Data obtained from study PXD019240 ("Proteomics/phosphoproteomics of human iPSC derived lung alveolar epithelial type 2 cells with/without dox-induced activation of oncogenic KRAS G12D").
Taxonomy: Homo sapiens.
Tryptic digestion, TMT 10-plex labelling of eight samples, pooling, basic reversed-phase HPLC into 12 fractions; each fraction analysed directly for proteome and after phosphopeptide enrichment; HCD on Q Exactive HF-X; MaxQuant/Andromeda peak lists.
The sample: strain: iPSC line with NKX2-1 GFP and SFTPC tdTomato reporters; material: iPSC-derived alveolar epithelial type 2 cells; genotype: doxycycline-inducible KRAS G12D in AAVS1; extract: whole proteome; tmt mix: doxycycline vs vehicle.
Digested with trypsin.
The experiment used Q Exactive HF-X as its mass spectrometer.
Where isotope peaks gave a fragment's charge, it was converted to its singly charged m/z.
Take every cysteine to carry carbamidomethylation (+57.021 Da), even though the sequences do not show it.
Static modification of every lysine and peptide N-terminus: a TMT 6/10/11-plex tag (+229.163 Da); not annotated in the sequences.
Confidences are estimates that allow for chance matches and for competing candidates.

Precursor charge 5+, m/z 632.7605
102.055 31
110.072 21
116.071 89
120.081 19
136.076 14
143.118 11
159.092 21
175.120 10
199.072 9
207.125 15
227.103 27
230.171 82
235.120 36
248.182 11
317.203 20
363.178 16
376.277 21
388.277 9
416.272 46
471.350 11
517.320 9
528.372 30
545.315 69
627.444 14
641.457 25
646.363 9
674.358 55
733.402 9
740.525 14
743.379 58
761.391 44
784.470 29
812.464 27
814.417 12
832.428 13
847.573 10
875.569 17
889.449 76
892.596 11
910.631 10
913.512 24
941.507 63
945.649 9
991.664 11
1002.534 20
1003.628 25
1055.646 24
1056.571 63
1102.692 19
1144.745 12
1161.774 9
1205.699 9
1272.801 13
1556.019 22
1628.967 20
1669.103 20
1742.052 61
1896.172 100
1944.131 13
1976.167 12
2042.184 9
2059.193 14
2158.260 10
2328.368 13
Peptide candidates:
- SVEESAGLVGLKLPHQPGGKGWEP | confident, 99%
PTMs: only the fixed ones; Calculated monoisotopic mass: 3158.7697 Da; Precursor mass error: -1.1 ppm; Matched intensity: 69%; Cleavages seen: 14 of 23; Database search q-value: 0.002; Precursor neutral mass: 3158.766 Da
Peak labels: 116.071 y1+, 230.171 intact tag, 889.449 b7+, 545.315 b3+, 941.507 y7-H2O+, 1056.571 y8+, 1742.052 b13+, 743.379 b5-H2O+, 674.358 b4+, 416.272 b2+, 761.391 b5+, 235.120 int. PH, 102.055 Imm-E, 528.372 int. GLK, 227.103 y2-H2O+, 812.464 int. PGGKGW, 641.457 int. GLKL, 110.072 Imm-H, 159.092 Imm-W, 1628.967 b12+, 1002.534 b8+, 317.203 b1+, 363.178 int. PHQ, 207.125 int. PH-CO, 627.444 int. VGLK, 2059.193 y15+, 832.428 b6+, 2328.368 y18+, 814.417 b6-H2O+, 1976.167 b15+, 471.350 int. LK, 2158.260 y16+, 646.363 a4+, 517.320 a3+, 388.277 a2+